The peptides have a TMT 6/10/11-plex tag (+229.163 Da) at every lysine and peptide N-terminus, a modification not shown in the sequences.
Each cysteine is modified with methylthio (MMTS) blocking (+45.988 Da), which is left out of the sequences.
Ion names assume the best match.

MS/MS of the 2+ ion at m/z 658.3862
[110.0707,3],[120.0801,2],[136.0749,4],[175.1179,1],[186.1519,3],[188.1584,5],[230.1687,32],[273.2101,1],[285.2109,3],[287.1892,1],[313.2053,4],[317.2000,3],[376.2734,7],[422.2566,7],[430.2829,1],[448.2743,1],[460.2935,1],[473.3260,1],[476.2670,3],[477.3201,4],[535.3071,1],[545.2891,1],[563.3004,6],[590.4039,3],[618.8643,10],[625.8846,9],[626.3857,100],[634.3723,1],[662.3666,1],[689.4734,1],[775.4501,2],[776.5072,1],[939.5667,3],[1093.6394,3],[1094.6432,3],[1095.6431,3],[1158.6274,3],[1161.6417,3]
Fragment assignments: 376.2734 -> y_1 +K; 477.3201 -> y_2 +T; 590.4039 -> y_3 +L; 689.4734 -> y_4 +V; 776.5072 -> y_5 +S; 939.5667 -> y_6 +Y; 460.2935 -> y_2-NH3; 476.2670 -> b_2-CH4SO; 563.3004 -> b_3-CH4SO; 662.3666 -> b_4-CH4SO; 775.4501 -> b_5-CH4SO; 626.3857 -> precursor-CH4SO^2+; 136.0749 -> immonium Y; 230.1687 -> tag ion
What it could be:
1. M[+15.9949]YSVLTK [good]
Chemical formula: C54[13C]8H104N10[15N]2O16S; Monoisotopic mass: 1314.7623 Da; Precursor mass error: -3.4 ppm; Intensity explained: 69%; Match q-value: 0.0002; Residues the ladder does not order: none

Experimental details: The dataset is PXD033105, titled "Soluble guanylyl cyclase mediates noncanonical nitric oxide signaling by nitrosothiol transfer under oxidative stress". Species listed for the study: Mus musculus and Rattus norvegicus. Proteins digested with trypsin, TMT 10-plex labelled, pooled, high-pH RP fractionated; biotinylated (formerly S-nitrosated) peptides enriched by avidin affinity; nano-LC C18 on Orbitrap, data-dependent CID MS/MS. The digestion used trypsin. Acquired on Q Exactive HF.